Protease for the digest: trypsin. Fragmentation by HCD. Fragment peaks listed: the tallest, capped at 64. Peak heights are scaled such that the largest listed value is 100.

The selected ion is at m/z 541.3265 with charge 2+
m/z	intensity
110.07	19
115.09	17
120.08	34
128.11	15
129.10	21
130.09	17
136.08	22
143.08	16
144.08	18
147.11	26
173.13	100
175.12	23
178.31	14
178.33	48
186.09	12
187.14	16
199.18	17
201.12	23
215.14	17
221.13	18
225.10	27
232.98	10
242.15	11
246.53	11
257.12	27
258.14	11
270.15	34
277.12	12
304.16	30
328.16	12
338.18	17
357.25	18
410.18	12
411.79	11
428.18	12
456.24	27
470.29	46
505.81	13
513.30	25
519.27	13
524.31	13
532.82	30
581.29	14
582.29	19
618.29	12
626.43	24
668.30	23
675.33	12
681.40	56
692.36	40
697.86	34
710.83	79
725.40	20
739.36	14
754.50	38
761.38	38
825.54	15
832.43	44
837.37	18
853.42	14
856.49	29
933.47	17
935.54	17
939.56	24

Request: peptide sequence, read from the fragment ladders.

The precursor at m/z 541.3265, charge 2+, has a neutral mass of 1080.638 Da.

The y series is read from the C-terminus and starts from water plus a proton (19.018):
y1 147.11: +128.09 = K
y3 357.25: +210.14 = a gap that fits L/I + P (order open)
y5 626.43: +269.18 = a gap that fits L/I + R (order open)
y6 754.50: +128.07 = Q
y7 825.54: +71.04 = A
y8 939.56: +114.02 = N
Delta (MH+ - last y): 142.09 = a mass that would fit A + A

b series, N-terminal end first, starting from the mass of a proton (1.007):
b2 143.08: +142.07 = a mass that would fit A + A
b3 257.12: +114.04 = N
b4 328.16: +71.04 = A
b 725.40: +397.24 = an unread stretch
b 935.54: +210.14 = a gap that fits L/I + P (order open)
From the last b ion to the whole peptide (MH+, less water): 128.10 = K

Putting the steps together: [142.07 Da]NAQ[269.18 Da][210.14 Da]K. This is not a full sequence.

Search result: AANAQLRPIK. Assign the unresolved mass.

142.07 = AA (calculated 142.074)
269.18 = LR (calculated 269.185)
210.14 = PI (calculated 210.137)
Total: 1080.640 Da calculated, 1080.638 Da from the precursor.

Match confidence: almost certain
Peaks accounted for:
a2	115.09
y1-H2O	129.10
y1-NH3	130.09
b2	143.08
y1	147.11
b3	257.12
b4	328.16
y3	357.25
y8^2	470.29
y9^2	505.81
p-NH3^2	532.82
y5	626.43
b7	725.40
y6	754.50
y7	825.54
b9	935.54
y8	939.56